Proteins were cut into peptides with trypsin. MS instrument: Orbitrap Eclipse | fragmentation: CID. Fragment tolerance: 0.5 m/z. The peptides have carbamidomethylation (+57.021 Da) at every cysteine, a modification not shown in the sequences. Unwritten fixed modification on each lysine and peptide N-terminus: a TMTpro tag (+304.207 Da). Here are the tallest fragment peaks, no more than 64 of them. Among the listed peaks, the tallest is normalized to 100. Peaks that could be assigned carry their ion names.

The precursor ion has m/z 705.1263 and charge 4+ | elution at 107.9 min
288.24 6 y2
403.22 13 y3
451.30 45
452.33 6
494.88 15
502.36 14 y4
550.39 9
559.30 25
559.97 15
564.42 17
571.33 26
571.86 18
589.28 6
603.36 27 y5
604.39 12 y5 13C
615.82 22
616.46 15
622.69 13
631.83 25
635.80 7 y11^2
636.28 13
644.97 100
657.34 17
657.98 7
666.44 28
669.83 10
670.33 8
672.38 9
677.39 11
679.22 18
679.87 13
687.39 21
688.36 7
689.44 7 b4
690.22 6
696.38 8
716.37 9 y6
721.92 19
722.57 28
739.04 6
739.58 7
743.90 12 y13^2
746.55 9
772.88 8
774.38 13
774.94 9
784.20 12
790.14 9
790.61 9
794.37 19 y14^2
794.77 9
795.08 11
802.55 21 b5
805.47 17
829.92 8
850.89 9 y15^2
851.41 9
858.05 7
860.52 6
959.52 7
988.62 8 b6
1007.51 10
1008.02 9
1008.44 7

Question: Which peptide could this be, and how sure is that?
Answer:
  VVDALWELTESEPQAEITVDLR | 0.99

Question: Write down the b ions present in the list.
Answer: b4, b5 and b6.